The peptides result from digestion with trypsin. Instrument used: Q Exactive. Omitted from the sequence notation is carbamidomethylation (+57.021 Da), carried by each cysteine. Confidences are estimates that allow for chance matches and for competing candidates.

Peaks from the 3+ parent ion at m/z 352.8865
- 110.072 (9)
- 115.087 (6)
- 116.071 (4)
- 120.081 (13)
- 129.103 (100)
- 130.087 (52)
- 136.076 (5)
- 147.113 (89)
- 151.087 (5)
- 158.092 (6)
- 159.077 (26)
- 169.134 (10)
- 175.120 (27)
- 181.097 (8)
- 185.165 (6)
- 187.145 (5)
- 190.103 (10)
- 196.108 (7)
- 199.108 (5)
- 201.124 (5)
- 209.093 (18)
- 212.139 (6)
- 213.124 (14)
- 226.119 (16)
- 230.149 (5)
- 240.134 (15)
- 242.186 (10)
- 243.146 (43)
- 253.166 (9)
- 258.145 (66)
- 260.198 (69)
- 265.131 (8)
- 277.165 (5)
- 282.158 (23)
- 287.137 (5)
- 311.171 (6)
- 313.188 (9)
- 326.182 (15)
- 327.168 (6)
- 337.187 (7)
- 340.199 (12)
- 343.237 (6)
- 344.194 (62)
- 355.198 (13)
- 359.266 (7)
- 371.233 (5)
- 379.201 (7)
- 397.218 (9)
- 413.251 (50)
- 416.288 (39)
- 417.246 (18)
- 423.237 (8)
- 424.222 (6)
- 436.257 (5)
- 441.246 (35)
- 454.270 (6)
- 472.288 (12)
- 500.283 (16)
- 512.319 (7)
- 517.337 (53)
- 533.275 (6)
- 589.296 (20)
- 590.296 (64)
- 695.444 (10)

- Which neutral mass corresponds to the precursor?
  Take the m/z, subtract 1.00728, multiply what remains by 3, and you get 1055.638 Da.

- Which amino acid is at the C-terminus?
  Lysine, written K.

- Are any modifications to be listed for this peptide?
  No, nothing to report.

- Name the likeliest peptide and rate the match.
  NKTPVTGVIK
ID confidence: very strong, 99%
Not ruled out: nothing close

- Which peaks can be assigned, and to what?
  129.103 y1-H2O, 130.087 y1-NH3, 147.113 y1, 159.077 internal TG, 181.097 internal TP-H2O, 199.108 internal TP, 201.124 internal VT, 212.139 internal KT-H2O, 226.119 b2-NH3, 230.149 internal KT, 240.134 internal VTG-H2O, 242.186 y2-H2O, 243.146 b2, 258.145 internal VTG, 260.198 y2, 326.182 b3-H2O, 327.168 b3-NH3, 344.194 b3, 355.198 internal PVTG, 359.266 y3, 371.233 internal TGVI, 413.251 a4, 416.288 y4, 423.237 b4-H2O, 424.222 b4-NH3, 441.246 b4, 454.270 internal PVTGV, 517.337 y5, 695.444 y7-H2O

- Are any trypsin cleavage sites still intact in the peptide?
  Cleavage was missed after K2, for a total of 1.

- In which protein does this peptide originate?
  Cytidylate kinase (cmk, A0AA87NSD3, Treponema medium), residues 338 to 347.

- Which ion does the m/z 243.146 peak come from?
  The peak at m/z 243.146 is assigned to b2, which represents the first 2 residues (NK), charge 1+.